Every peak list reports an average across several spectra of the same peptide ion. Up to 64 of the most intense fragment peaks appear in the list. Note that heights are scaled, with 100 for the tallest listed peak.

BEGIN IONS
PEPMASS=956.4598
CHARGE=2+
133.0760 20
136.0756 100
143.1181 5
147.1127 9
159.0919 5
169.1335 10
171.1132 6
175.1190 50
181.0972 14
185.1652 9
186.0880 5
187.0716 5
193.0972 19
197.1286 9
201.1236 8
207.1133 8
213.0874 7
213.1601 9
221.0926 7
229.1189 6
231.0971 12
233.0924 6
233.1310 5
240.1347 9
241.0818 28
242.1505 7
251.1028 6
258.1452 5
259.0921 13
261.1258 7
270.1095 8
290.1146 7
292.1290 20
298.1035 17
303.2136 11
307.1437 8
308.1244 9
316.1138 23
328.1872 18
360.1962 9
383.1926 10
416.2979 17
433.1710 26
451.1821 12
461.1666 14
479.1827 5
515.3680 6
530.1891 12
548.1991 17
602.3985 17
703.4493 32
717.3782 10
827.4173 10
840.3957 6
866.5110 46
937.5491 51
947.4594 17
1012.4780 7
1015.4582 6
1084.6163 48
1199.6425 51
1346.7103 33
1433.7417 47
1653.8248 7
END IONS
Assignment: EEGYSFDFAYTSVLKR
Certainty: 99%
Formula: C88H126N20O28
Share of listed intensity explained: 72%
Bond coverage: 14 of 15
Protein: 2,3-bisphosphoglycerate-dependent phosphoglycerate mutase (gpmA, P62707)
Residues: 47-62
Protein's organism: Escherichia coli
Residues whose order the peaks leave open: none
Annotation: immonium Y 136.0756; y8 937.5491; y10 1199.6425; y1 175.1190; y9 1084.6163; y12 1433.7417; y7 866.5110; y11 1346.7103; y6 703.4493; b2-H2O 241.0818; b3 316.1138; internal-GY-CO 193.0972; b3-H2O 298.1035; y5 602.3985; prec-H2O++ 947.4594; b5-H2O 548.1991; y3 416.2979; b4-H2O 461.1666; b2 259.0921; a2 231.0971; y2 303.2136; y14++ 827.4173; y12++ 717.3782; internal-VL 213.1601; internal-VL-CO 185.1652; internal-GYS 308.1244; internal-GYS-H2O 290.1146; y14 1653.8248; internal-GY 221.0926; internal-YS 251.1028; y4 515.3680; internal-YS-H2O 233.0924; internal-EG 187.0716

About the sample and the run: Taxon: Escherichia coli. How were the ions fragmented? By HCD.